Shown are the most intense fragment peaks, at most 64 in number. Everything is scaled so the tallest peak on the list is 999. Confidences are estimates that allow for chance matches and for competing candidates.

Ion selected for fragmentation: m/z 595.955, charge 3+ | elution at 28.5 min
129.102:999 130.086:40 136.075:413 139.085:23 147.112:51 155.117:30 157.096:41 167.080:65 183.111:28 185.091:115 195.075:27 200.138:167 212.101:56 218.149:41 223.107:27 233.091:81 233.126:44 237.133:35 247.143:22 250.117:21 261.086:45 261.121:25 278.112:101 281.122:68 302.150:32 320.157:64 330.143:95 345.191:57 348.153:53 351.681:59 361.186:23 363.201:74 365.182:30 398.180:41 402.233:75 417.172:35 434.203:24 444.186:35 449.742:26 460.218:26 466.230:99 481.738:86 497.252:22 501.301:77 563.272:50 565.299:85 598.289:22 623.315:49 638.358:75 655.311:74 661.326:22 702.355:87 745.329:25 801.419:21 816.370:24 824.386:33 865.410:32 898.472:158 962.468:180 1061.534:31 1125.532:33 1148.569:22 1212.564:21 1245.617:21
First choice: AKYNPSYPYHVTM(+15.99)AK
Match confidence: confident
Other contenders: -
Mods: oxidation on M13 | Explained intensity: 74% | Cleavages seen: 13 of 14 | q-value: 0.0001 | Order not shown by the fragments: A1-K2
Matched peaks:
129.102 999 y1-H2O
130.086 40 y1-NH3
136.075 413 imm(Y)
139.085 23 unknown
147.112 51 y1
155.117 30 unknown
157.096 41 unknown
167.080 65 unknown
183.111 28 b2-NH3
185.091 115 unknown
195.075 27 unknown
200.138 167 b2
212.101 56 unknown
218.149 41 y2
223.107 27 unknown
233.091 81 unknown
233.126 44 unknown
237.133 35 unknown
247.143 22 unknown
250.117 21 unknown
261.086 45 unknown
261.121 25 unknown
278.112 101 unknown
281.122 68 unknown
302.150 32 unknown
320.157 64 unknown
330.143 95 unknown
345.191 57 b3-H2O
348.153 53 y3-NH3
351.681 59 y6 2+
361.186 23 unknown
363.201 74 b3
365.182 30 y3
398.180 41 internal PYH
402.233 75 y4-CH4SO
417.172 35 unknown
434.203 24 unknown
444.186 35 unknown
449.742 26 y8-CH4SO 2+
460.218 26 b4-NH3
466.230 99 y4
481.738 86 y8 2+
497.252 22 unknown
501.301 77 y5-CH4SO
563.272 50 y9 2+
565.299 85 y5
598.289 22 unknown
623.315 49 y11-CH4SO 2+
638.358 75 y6-CH4SO
655.311 74 y11 2+
661.326 22 b6
702.355 87 y6
745.329 25 internal PSYPYH
801.419 21 y7-CH4SO
816.370 24 unknown
824.386 33 b7
865.410 32 y7
898.472 158 y8-CH4SO
962.468 180 y8
1061.534 31 y9-CH4SO
1125.532 33 y9
1148.569 22 y10-CH4SO
1212.564 21 y10
1245.617 21 y11-CH4SO

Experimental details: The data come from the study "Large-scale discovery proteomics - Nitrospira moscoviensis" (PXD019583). The sample was sourced from Nitrospira moscoviensis. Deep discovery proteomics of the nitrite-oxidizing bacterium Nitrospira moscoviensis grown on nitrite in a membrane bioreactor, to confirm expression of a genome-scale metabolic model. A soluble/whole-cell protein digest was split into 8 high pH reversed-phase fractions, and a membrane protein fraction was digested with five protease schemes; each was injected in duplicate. Recorded for this sample: run type: fraction series; strain: M-1; genome: NZ_CP011801.1; material: cells; medium: NOB mineral salts medium with nitrite; setting: membrane bioreactor, steady state; extract: soluble protein fraction, high pH reversed-phase fractionated; fraction: high pH fraction 4. Digestion of the proteins employed trypsin. The instrument in this experiment was Q Exactive.